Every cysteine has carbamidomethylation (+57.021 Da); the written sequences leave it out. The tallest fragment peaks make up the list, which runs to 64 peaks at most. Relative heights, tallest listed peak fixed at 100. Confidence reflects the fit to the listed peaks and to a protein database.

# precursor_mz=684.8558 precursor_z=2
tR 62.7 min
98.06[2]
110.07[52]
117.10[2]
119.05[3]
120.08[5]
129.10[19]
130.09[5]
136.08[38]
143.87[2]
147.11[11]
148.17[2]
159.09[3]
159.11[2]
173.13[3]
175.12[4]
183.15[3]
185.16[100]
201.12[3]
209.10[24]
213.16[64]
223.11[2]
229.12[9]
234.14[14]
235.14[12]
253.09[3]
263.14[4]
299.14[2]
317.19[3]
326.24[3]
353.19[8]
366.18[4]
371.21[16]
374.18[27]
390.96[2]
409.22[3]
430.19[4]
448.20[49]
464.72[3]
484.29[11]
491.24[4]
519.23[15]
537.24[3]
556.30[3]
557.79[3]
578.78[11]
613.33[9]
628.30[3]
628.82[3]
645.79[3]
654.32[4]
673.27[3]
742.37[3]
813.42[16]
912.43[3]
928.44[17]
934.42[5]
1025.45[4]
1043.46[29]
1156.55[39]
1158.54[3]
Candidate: LVLDDAEEIHSK (confidence 99%)
Mods: none; Molecular formula: C59H97N15O22; Calculated monoisotopic mass: 1367.6933 Da; Explained intensity: 64%; Backbone bonds with an ion: 11 of 11; Protein match: Small nuclear ribonucleoprotein E (SNRPE, P62304); Organism: Homo sapiens; Precursor neutral mass: 1367.697 Da; Residues the ladder does not order: none
Identified fragments:
y1 147.11
y2 234.14
y3 371.21
y4 484.29
y5 613.33
y6 742.37
y7 813.42
y8 928.44
y8²⁺ 464.72
y9 1043.46
y10 1156.55
y10²⁺ 578.78
y11²⁺ 628.30
b2 213.16
b3 326.24
b5 556.30
y1-H2O 129.10
y1-NH3 130.09
y3-H2O 353.19
y9-H2O 1025.45
a2 185.16
internal-LD-CO 201.12
internal-LD 229.12
immonium H 110.07

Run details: The sample was obtained from Homo sapiens. The sample: material: peripheral blood mononuclear cell nuclear extract; treatment: none (nuclear proteome); extract: nuclear extract, FASP digest; method: label-free, SAX fractionation; fraction: SAX pH 5. Precursors were fragmented using HCD.